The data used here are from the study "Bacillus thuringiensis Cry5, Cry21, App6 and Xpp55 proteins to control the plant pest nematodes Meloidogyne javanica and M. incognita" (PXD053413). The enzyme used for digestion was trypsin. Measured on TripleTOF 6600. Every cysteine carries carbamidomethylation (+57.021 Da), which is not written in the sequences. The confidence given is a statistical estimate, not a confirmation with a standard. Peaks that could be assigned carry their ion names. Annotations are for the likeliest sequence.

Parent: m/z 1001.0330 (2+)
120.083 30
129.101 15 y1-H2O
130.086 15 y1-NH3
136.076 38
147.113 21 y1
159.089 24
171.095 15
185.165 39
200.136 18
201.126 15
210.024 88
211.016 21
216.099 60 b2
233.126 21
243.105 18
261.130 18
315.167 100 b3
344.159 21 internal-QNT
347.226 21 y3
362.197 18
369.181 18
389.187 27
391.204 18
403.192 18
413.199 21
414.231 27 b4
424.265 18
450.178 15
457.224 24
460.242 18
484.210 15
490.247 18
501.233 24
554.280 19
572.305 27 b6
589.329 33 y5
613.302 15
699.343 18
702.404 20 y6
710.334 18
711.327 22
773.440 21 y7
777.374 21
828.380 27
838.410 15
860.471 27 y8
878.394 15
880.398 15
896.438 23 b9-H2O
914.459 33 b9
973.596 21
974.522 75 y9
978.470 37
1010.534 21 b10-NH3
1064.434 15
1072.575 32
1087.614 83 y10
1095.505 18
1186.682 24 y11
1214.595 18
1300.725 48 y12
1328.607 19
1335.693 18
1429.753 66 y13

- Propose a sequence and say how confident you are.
  TNVVGTENVINSAIQNTVK - very strong

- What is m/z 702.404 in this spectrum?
  m/z 702.404 is labelled y6, which refers to the last 6 residues (IQNTVK), charge 1+.